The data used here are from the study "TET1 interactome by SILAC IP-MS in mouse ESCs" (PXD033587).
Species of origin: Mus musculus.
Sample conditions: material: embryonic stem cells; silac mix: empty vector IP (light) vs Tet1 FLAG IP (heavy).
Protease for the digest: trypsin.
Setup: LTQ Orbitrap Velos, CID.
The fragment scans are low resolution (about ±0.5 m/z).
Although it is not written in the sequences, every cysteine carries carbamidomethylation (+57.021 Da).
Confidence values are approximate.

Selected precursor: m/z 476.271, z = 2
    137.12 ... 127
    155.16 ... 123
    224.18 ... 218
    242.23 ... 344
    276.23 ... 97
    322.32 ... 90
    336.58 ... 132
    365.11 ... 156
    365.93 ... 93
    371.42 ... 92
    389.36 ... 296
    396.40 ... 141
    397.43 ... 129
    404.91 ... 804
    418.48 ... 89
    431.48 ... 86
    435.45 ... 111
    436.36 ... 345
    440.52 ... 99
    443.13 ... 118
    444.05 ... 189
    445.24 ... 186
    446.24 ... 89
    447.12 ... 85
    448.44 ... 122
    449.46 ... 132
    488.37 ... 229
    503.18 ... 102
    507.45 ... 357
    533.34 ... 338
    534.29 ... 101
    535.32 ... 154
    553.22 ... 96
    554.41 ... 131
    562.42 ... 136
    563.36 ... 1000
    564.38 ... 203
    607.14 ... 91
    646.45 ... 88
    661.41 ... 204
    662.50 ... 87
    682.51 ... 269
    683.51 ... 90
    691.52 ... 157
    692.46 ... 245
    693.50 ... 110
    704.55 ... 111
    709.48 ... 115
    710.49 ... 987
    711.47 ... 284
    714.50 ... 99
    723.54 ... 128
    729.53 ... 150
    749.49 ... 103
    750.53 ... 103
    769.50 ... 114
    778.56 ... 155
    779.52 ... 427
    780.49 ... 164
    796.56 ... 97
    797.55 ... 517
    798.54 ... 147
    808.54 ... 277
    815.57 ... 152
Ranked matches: {"R[Label:13C(6)15N(4)]APEVFSK[Label:13C(6)15N(2)]": "confident, 99%"}
Molecular formula: C30[13C]12H68N6[15N]6O12 | Backbone bonds with an ion: 5 of 7 | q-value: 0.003 | From protein: Sal-like protein 4 (Sall4, Q8BX22) | Location: 958-965 | Organism: Mus musculus | Measured neutral mass: 950.527 Da | Stretches of unproven order: R1-A2, P3-E4
Interpreted peaks:
155.16,y1
242.23,y2
389.36,y3
488.37,y4
563.36,b5
564.38,b5 iso1
692.46,b6-18
693.50,b6-18 iso1
710.49,b6
711.47,b6 iso1
714.50,y6
779.52,b7-18
797.55,b7
798.54,b7 iso1